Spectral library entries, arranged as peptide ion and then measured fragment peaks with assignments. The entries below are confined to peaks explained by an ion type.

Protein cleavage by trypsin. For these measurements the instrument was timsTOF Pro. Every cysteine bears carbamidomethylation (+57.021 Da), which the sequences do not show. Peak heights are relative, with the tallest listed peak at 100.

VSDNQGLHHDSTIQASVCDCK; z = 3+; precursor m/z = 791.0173
475.196	4	y8-18^2
484.202	3	y8^2
552.243	3	b10^2
582.201	6	y4
637.281	13	b12-18^2
681.273	7	y5
768.302	16	y6
839.332	20	y7
950.369	5	y8-17
967.396	22	y8
1136.487	7	y20^2
1172.499	3	b11-18
1190.512	7	b11
1291.567	12	b12
1386.637	7	b13-18
1532.708	16	b14
1603.750	7	b15
1827.813	10	y16
2064.885	4	b19
2069.913	4	y18
2167.895	3	y19-17
2184.939	13	y19
2271.969	39	y20
2371.039	100	precursor
Probability correct: 0.99

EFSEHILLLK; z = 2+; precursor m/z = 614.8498
249.120	26	a2
354.139	42	int. SEH
467.224	49	int. SEHI
486.366	18	y4
602.258	49	a5
612.241	46	b5-18
630.251	65	b5
715.337	36	a6
725.322	61	b6-18
736.509	43	y6
743.333	63	b6
838.409	100	b7-18
856.423	25	b7
865.548	32	y7
952.582	96	y8
969.501	49	b8
Probability correct: 0.99

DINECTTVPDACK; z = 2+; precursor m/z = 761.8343
343.159	5	b3
378.180	6	y3
472.202	8	b4
493.207	4	y4
572.249	11	y5-18
573.235	6	y5-17
590.257	100	y5
632.231	5	b5
689.326	18	y6
790.369	20	y7
816.322	7	b7-18
891.422	25	y8
915.394	5	b8-18
1051.453	24	y9
1180.495	7	y10
1294.532	12	y11
Probability correct: 0.90